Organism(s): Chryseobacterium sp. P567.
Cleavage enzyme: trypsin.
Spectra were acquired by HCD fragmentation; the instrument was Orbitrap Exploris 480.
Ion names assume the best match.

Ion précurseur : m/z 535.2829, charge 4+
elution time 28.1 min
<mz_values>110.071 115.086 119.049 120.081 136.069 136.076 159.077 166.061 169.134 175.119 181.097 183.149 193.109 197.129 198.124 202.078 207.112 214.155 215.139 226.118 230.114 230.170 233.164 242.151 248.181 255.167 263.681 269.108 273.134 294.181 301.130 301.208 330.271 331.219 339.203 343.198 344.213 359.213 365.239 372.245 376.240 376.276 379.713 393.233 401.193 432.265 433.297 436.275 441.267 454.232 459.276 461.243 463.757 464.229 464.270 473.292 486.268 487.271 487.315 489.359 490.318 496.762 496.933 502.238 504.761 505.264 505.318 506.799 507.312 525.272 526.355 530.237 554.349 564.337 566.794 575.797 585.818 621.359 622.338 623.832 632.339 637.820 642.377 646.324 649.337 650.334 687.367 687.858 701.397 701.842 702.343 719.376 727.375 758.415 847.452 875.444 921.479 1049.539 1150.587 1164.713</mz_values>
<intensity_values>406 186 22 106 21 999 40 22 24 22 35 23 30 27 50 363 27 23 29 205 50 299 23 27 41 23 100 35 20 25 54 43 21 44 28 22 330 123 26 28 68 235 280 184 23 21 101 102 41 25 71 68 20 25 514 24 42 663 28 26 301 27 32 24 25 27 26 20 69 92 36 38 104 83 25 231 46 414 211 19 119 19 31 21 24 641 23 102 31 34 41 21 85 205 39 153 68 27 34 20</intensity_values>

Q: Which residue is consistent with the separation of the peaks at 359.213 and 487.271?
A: Gap: 128.058 | Match: glutamine (Q) | Residue mass: 128.059

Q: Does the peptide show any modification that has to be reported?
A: Yes - a TMT 6/10/11-plex tag on the N-terminus, oxidation on M12 and a TMT 6/10/11-plex tag on K14.

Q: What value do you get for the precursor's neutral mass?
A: Applying (m/z − 1.00728) × 4 yields 2137.102 Da.

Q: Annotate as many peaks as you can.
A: 376.276 = y1 +K[TMT6plex] | 490.318 = y2 +N | 921.479 = y5 +FHM[Oxidation] | 461.243 = y5^2 | 496.762 = y6^2 +A | 1049.539 = y7 +G | 525.272 = y7^2 | 1150.587 = y8 +T | 575.797 = y8^2 | 632.339 = y9^2 +I | 496.933 = y11^3 +PQ | 359.213 = b1 +[TMT6plex]-E | 487.271 = b2 +Q | 650.334 = b3 +Y | 875.444 = b5 +PQ | 473.292 = y2-17 | 566.794 = y8-18^2 | 687.367 = y10-18^2 | 687.858 = y10-17^2 | 331.219 = a1 | 459.276 = a2 | 622.338 = a3 | 847.452 = a5 | 159.077 = int(TG) | 197.129 = int(IT-18) | 198.124 = int(PQ-28) | 214.155 = int(QI-28) | 215.139 = int(IT) | 226.118 = int(PQ) | 230.114 = int(TGA) | 242.151 = int(QI) | 339.203 = int(PQI) | 343.198 = int(QIT) | 110.071 = immonium H | 120.081 = immonium F | 136.076 = immonium Y | 230.170 = whole tag

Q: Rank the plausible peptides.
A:
- [TMT6plex]-EQYPQITGAFHM[Oxidation]NK[TMT6plex] (prob. 90%)
- [TMT6plex]-EQYPQITGAFH[Oxidation]MNK[TMT6plex] (prob. 5%)

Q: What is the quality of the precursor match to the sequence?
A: The error is -0.3 ppm relative to the theoretical m/z of 535.2831.

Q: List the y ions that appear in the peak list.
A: y1, y2, y5, y6, y7, y8, y9 and y11.

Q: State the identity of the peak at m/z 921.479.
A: At m/z 921.479 the ion is y5, which denotes the last 5 residues (FHMNK), charge 1+.

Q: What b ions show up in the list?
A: b1, b2, b3 and b5.